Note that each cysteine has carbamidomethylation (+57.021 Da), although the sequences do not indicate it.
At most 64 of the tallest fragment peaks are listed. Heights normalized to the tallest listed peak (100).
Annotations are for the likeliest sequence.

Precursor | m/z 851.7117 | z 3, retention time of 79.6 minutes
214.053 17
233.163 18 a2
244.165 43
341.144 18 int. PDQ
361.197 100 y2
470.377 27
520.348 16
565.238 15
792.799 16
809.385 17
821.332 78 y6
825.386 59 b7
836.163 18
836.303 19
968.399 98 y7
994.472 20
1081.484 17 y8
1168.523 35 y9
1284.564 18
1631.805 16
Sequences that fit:
1. FLSHPDQPANYDSLFGCQDWR	highly likely, 90%
Calculated mass: 2552.1179 Da
Precursor mass error: -1.8 ppm
Intensity explained: 64%
Bonds covered: 6 of 20
Measured neutral mass: 2552.113 Da
Residues whose order the peaks leave open: F1-Q7, P8-D12, G16-D19, W20-R21

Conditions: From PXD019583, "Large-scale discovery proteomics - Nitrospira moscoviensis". Source species: Nitrospira moscoviensis. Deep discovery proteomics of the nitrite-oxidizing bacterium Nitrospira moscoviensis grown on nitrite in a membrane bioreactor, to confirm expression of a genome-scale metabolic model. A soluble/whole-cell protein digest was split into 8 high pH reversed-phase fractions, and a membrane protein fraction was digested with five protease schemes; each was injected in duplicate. Sample conditions: run type: fraction series; strain: M-1; genome: NZ_CP011801.1; material: cells; medium: NOB mineral salts medium with nitrite; setting: membrane bioreactor, steady state; extract: soluble protein fraction, high pH reversed-phase fractionated; fraction: high pH fraction 8. Digestion: trypsin. Run on Q Exactive.